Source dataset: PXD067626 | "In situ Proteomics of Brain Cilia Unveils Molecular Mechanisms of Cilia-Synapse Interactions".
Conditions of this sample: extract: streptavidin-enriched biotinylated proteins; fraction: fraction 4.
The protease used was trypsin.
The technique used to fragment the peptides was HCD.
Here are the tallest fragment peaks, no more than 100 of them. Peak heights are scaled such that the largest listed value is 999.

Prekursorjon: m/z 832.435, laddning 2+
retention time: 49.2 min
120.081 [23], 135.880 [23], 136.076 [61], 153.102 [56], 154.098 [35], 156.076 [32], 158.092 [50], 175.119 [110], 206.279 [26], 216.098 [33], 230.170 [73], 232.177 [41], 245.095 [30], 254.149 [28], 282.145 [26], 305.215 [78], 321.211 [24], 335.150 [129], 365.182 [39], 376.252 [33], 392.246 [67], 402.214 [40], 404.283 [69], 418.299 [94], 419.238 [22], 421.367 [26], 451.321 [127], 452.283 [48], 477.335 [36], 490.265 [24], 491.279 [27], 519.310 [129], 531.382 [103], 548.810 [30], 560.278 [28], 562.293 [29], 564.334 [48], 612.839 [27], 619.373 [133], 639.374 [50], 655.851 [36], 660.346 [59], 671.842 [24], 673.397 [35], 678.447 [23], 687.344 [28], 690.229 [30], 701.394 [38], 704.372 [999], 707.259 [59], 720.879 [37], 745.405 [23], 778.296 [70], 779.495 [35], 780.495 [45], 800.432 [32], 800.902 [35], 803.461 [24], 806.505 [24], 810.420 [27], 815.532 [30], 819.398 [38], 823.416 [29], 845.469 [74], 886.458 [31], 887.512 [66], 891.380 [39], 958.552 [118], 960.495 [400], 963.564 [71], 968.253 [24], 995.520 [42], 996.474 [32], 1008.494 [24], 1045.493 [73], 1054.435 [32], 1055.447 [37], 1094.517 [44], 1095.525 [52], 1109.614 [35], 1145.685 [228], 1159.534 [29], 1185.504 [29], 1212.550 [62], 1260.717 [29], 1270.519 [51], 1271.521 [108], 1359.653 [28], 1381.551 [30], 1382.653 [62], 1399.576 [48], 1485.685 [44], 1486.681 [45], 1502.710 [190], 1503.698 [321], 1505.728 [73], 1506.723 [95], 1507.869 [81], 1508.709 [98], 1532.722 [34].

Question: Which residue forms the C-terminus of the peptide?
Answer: That is arginine (R).

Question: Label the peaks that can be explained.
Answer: 175.119 [y1 +R], 419.238 [y3 +PF], 704.372 [y6 +PST], 819.398 [y7 +D], 1045.493 [y9 +PE], 1159.534 [y10 +N], 392.246 [b1 +(tmtpro)-S], 619.373 [b3 +LN], 845.469 [b5 +PE], 960.495 [b6 +D], 158.092 [y1-NH3], 402.214 [y3-NH3], 687.344 [y6-NH3], 477.335 [a2], 120.081 [immonium F], 305.215 [intact tag]

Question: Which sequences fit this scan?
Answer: (tmtpro)-SLNPEDPSTPFR - near certain, 99%

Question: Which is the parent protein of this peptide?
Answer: Plexin-B1 (Plxnb1, Q8CJH3), residues 1366 to 1377.